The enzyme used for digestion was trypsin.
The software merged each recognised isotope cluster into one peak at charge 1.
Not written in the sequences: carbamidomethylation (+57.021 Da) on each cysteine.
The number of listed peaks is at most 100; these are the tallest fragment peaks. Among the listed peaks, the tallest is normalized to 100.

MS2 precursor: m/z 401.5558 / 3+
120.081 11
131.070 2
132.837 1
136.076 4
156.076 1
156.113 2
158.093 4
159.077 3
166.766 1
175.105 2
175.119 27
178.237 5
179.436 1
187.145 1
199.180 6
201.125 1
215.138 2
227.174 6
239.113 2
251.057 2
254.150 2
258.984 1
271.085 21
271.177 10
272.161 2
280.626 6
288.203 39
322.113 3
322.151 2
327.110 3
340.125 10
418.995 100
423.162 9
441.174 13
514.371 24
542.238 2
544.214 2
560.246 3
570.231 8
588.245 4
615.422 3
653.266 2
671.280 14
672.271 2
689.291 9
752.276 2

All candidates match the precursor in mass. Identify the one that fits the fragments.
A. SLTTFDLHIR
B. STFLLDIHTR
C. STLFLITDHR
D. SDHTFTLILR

It is D, SDHTFTLILR.

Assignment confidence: 99%
Peaks accounted for: 120.081 = imm(F); 158.093 = y1-NH3; 175.119 = y1; 187.145 = int TL-CO; 199.180 = int LI-CO; 215.138 = int TL; 227.174 = int LI; 239.113 = int HT; 271.177 = y2-NH3; 288.203 = y2; 322.113 = b3-H2O; 340.125 = b3; 423.162 = b4-H2O; 441.174 = b4; 514.371 = y4; 560.246 = a5; 570.231 = b5-H2O; 588.245 = b5; 615.422 = y5; 671.280 = b6-H2O; 689.291 = b6